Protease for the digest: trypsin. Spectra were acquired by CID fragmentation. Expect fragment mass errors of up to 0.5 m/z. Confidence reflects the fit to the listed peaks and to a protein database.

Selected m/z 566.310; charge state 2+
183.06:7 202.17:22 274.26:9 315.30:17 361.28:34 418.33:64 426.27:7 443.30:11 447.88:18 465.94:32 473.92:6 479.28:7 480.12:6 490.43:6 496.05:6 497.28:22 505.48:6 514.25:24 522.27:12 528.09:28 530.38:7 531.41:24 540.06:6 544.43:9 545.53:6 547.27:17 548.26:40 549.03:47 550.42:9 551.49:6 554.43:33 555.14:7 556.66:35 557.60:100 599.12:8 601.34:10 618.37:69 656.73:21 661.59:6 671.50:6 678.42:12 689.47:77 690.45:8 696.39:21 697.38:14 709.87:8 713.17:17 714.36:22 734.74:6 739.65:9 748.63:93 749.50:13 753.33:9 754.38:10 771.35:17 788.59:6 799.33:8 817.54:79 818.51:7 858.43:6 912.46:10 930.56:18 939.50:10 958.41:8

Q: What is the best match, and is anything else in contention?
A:
- SNIQASLGSVR: secure

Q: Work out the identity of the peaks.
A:
202.17	b2
274.26	y2
315.30	b3
361.28	y3
418.33	y4
426.27	b4-NH3
443.30	b4
465.94	y9^2
497.28	b5-NH3
514.25	b5
531.41	y5
557.60	parent-H2O^2
601.34	b6
618.37	y6
671.50	y7-H2O
689.47	y7
690.45	y7+i
696.39	b7-H2O
714.36	b7
754.38	b8-NH3
771.35	b8
817.54	y8
818.51	y8+i
858.43	b9
930.56	y9
939.50	b10-H2O

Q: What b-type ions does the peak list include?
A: b2, b3, b4, b5, b6, b7, b8 and b9.